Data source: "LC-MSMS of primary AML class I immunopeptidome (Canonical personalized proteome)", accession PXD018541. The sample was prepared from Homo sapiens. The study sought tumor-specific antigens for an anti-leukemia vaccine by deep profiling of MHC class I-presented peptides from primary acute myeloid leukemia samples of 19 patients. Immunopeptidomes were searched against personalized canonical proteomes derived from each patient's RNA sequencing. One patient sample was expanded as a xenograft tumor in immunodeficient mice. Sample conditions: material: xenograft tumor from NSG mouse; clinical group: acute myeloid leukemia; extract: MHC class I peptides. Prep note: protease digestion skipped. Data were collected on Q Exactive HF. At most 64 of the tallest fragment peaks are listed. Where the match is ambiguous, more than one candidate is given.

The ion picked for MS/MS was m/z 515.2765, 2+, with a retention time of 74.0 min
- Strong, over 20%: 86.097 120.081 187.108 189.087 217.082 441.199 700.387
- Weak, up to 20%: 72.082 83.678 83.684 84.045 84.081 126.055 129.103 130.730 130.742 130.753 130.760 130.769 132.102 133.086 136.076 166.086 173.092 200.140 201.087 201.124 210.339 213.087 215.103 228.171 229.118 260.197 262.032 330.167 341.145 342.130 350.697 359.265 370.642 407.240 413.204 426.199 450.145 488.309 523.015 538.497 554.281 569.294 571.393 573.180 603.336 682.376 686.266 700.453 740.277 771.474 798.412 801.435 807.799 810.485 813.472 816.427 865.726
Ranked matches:
  SEIPDEVKL - 99%
Calculated mass: 1028.5390 Da
Explained intensity: 64%
Bond coverage: 7 of 8
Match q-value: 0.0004
Measured neutral mass: 1028.538 Da
Peak identities:
m/z 72.082: imm V
m/z 84.045: imm E-H2O
m/z 84.081: imm K-NH3
m/z 86.097: imm L/I
m/z 132.102: y1
m/z 189.087: a2
m/z 201.124: int. EV-CO
m/z 213.087: int. PD
m/z 217.082: b2
m/z 228.171: int. VK
m/z 229.118: int. EV
m/z 260.197: y2
m/z 330.167: b3
m/z 342.130: int. PDE
m/z 350.697: y6²⁺
m/z 359.265: y3
m/z 407.240: y7²⁺
m/z 441.199: int. PDEV
m/z 488.309: y4
m/z 569.294: int. PDEVK
m/z 603.336: y5
m/z 682.376: y6-H2O
m/z 700.387: y6
m/z 813.472: y7